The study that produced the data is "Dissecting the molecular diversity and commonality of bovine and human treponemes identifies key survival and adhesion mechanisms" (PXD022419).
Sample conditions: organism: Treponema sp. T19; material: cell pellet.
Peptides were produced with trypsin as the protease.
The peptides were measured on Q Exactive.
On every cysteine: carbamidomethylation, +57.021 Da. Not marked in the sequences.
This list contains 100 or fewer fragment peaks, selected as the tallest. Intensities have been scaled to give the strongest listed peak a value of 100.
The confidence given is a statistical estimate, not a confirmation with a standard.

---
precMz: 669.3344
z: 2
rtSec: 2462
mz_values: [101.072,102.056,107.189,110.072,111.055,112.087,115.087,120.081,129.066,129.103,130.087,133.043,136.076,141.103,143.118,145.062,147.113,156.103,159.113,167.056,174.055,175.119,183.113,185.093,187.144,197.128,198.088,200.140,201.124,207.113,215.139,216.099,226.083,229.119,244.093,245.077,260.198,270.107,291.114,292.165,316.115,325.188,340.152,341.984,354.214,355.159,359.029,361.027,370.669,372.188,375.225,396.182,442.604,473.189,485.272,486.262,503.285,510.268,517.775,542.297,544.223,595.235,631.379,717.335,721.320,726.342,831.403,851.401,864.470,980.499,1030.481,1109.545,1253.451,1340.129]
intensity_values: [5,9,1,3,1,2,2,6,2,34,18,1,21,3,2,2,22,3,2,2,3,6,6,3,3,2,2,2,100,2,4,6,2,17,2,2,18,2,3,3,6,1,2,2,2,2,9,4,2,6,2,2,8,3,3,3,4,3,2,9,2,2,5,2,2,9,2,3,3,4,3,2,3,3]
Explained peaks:
- y1, 147.113
- y2, 260.198
- y3, 375.225
- y4, 503.285
- y5, 631.379
- y8, 980.499
- y9, 1109.545
- b2, 229.119
- b4, 473.189
- b5, 544.223
- y1-H2O, 129.103
- y1-NH3, 130.087
- y4-H2O, 485.272
- y4-NH3, 486.262
- b3-H2O, 340.152
- a2, 201.124
- int(QD-CO), 216.099
- int(QD), 244.093
- int(ED), 245.077
- int(YK), 292.165
- int(EDA), 316.115
- int(KQD), 372.188
- Imm-Q, 101.072
- Imm-E, 102.056
- Imm-Y, 136.076
Candidate peptides:
1. DLEDAYKQDLK - 0.99
Molecular formula: C58H92N14O22
Theoretical neutral mass: 1336.6511 Da
Mass error: +2.4 ppm
Protein match: Uncharacterized protein (HMPREF9195_00429, A0AA87NTM1)
Residues: 507-517
Residues whose order the peaks leave open: D1-L2